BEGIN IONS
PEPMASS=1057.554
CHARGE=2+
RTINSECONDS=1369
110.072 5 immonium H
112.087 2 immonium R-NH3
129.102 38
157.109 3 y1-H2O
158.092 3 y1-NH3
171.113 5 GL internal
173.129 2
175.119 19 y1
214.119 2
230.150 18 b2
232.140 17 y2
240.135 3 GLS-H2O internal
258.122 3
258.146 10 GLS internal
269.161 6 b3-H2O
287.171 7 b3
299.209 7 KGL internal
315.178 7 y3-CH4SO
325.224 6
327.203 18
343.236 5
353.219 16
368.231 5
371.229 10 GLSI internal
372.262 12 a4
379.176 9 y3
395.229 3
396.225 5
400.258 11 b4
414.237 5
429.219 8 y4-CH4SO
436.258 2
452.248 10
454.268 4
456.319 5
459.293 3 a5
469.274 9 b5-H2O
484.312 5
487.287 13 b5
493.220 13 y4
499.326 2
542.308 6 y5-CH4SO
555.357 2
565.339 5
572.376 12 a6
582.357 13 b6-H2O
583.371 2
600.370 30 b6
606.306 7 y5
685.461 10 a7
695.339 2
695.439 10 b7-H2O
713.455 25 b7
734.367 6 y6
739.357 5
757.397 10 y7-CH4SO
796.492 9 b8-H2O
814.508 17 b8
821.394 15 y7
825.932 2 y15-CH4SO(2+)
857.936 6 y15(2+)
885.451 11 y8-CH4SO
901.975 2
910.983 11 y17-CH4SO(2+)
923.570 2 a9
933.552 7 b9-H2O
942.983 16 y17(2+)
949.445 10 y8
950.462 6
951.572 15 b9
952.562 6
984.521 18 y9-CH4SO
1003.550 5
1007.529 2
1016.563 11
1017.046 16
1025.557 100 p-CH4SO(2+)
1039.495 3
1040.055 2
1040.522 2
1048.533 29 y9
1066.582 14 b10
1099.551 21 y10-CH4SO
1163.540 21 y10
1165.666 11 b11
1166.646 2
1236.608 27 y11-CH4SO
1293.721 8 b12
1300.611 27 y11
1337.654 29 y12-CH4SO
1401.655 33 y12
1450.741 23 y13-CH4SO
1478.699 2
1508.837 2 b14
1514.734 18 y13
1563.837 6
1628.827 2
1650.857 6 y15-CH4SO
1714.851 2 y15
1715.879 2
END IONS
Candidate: TKGLSILTHDVQSQLNM(ox)GR, 0.99
Modifications: oxidation on M17 | Elemental formula: C88H152N28O30S | Intensity explained: 79% | Protein match: Talin rod domain-containing protein 1 (TLNRD1, Q9H1K6) | Residues: 86-104 | Organism: Homo sapiens | Precursor neutral mass: 2113.093 Da | Residues whose order the peaks leave open: T1-K2

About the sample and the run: Sample: Homo sapiens. Sample conditions: strain: HEK293T; material: cell lysate; genotype: transient expression of GFP-TLNRD1; treatment: GFP-TLNRD1 bait; medium: DMEM with 10% fetal bovine serum; extract: GFP-Trap pulldown. The protein sample was treated with trypsin for digestion. Mass spectrometer: Orbitrap Fusion Lumos. Fragmentation method: HCD.